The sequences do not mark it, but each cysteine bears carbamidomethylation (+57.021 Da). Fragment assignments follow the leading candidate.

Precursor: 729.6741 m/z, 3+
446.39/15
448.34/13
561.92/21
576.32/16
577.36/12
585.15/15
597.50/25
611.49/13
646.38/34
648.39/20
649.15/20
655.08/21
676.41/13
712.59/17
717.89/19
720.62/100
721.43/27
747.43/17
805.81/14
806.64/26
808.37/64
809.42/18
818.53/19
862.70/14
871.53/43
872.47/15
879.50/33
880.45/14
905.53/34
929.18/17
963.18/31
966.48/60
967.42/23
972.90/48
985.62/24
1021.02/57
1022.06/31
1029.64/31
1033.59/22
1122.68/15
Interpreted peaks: y4 (446.39); y6 (648.39); y7 (808.37); y8 (879.50); y9 (966.48); y12++ (597.50); y16++ (806.64); y19++ (963.18); b4 (448.34); b5 (576.32); b12++ (611.49); b13++ (655.08); b16++ (805.81); b17++ (871.53); b18++ (929.18); b19++ (985.62); b20++ (1021.02); y11++ or b11++ (561.92); y11 or b11 (1122.68); y7 13C (809.42); y8 13C (880.45); y9 13C (967.42)
Suggested sequence: MMNAKPGTYAGVSACAMDIAK 99%
Molecular formula: C91H151N25O29S4
Monoisotopic mass: 2185.9992 Da
Precursor error: +0.6 ppm
Share of listed intensity explained: 55%
Cleavages seen: 13 of 20
Measured neutral mass: 2186.000 Da
Stretches of unproven order: N3-A4, P6-Y9, A10-V12

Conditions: This sample is of Magallana gigas origin. Experimental condition: material: gill mitochondria; extract: phosphoprotein-enriched mitochondrial proteins. Protein cleavage by trypsin. Expect fragment mass errors of up to 0.5 m/z.